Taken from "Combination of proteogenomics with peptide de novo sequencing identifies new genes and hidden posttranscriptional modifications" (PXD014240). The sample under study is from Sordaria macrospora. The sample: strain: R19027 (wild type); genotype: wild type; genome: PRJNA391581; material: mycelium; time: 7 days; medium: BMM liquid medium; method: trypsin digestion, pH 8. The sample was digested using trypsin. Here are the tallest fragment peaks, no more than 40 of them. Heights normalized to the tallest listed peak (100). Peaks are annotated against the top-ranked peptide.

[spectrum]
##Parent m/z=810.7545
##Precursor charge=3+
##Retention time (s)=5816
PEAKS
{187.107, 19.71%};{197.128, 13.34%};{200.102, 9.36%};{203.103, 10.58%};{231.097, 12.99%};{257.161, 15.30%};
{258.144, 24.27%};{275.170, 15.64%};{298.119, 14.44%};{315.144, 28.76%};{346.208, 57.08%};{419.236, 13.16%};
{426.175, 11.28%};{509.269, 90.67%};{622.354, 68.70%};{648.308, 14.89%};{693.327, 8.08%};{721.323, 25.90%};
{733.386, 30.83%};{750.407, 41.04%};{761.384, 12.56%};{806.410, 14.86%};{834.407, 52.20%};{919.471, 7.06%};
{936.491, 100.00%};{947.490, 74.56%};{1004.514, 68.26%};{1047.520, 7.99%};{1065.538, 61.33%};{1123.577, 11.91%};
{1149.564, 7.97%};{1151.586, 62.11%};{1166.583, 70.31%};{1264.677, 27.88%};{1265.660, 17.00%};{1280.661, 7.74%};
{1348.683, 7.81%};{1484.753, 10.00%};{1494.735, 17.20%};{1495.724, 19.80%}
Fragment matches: 187.107 (b2), 200.102 (int AQ), 203.103 (int TE-CO), 231.097 (int TE), 257.161 (y2-H2O), 258.144 (y2-NH3), 275.170 (y2), 315.144 (int WQ), 346.208 (y3), 419.236 (int PAHL), 509.269 (y4), 622.354 (y5), 693.327 (a7), 721.323 (b7), 733.386 (y6-NH3), 750.407 (y6), 806.410 (a8), 834.407 (b8), 919.471 (y7-NH3), 936.491 (y7), 947.490 (b9), 1004.514 (b10), 1047.520 (y8-H2O), 1065.538 (y8), 1149.564 (y9-NH3), 1151.586 (b11), 1166.583 (y9), 1264.677 (b12), 1348.683 (b13-NH3)
Top hit: SVDNPAHLIGFLTEWQLYAQK 0.99
Modified residues: none; Calculated monoisotopic mass: 2429.2379 Da; Mass error: +1.5 ppm; Bonds covered: 14 of 20; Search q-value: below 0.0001; Protein: Succinate dehydrogenase assembly factor 3 (SMACR_04872, A0A8S8ZXZ1); Observed mass: 2429.242 Da